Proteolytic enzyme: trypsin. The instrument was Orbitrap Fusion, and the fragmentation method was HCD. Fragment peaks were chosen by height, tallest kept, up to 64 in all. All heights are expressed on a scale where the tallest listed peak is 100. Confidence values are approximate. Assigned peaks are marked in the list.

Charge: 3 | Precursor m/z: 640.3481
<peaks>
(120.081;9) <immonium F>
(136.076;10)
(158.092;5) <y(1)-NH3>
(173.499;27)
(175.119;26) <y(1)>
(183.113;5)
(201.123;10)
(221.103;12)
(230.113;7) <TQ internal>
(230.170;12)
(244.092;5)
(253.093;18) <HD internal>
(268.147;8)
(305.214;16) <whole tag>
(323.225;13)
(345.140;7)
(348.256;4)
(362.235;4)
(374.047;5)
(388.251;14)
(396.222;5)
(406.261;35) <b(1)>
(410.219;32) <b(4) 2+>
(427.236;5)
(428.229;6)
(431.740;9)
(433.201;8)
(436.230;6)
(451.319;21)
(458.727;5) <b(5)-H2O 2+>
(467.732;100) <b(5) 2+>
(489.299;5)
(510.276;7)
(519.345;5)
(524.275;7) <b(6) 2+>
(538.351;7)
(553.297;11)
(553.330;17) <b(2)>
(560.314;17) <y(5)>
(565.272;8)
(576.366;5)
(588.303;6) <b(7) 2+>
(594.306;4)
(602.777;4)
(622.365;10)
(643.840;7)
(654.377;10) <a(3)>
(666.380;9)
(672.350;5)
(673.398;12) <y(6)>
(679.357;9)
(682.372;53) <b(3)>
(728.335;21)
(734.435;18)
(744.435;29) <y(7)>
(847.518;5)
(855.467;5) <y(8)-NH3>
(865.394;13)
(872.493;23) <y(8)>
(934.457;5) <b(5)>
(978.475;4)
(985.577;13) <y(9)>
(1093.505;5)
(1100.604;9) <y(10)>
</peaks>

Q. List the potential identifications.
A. [+304.2071]-TFEHDIQALGTQVR 0.99

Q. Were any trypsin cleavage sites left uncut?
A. There are none.

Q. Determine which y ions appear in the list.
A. y1, y5, y6, y7, y8, y9 and y10.

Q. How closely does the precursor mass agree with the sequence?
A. Calc. m/z 640.3484, error -0.4 ppm.

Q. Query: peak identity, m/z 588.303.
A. You are looking at b(7) 2+ at m/z 588.303, which corresponds to the first 7 residues (TFEHDIQ), charge 2+.